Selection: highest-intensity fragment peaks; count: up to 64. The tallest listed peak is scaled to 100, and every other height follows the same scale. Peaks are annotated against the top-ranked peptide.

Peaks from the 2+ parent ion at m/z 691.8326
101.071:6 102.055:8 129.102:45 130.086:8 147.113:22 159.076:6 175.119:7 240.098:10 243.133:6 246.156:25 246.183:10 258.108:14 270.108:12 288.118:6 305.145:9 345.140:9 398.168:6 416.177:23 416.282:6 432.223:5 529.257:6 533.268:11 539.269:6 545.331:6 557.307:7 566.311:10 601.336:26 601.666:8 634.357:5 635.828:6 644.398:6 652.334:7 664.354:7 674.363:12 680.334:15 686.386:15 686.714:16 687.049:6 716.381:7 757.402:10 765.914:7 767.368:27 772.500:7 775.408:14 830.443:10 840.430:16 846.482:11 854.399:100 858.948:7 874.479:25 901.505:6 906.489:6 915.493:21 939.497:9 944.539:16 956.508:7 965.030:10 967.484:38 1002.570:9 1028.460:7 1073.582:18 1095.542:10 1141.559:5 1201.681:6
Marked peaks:
- imm(Q), 101.07
- imm(E), 102.06
- b2, 159.08
- y1, 175.12
- y2, 246.16
- ADA internal, 258.11
- b3-H2O, 270.11
- b3, 288.12
- SEQ internal, 345.14
- b4-H2O, 398.17
- b4, 416.18
- y4, 432.22
- b5, 529.26
- y5, 533.27
- y10-H2O++, 539.27
- y6, 680.33
- y7, 767.37
- y8, 854.40
- y9, 967.48
- y10, 1095.54
Assignment: ASEQISSFTADAR (almost certain)
PTMs: none
Bonds covered: 10 of 12
Observed mass: 1381.651 Da
Residues whose order the peaks leave open: A1-S2, A10-D11
Likely interfering peptide: QRFLETVKEGDKVEGIVK, 3+, precursor 692.39. Ions: y1 147.11, y2 246.18, y5 545.33, y6 644.40, b5 674.36, b6 775.41, b7 874.48, y9 944.54, b8 1002.57, y10 1073.58, y11 1201.68

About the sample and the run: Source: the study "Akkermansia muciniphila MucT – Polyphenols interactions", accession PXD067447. Origin (species): Akkermansia muciniphila ATCC BAA-835. Sample conditions: strain: MucT (ATCC BAA-835); material: cells; medium: basal medium; treatment: vehicle control; time: 21 h. Enzyme: trypsin. How were the spectra acquired? On Orbitrap Exploris 480, using HCD.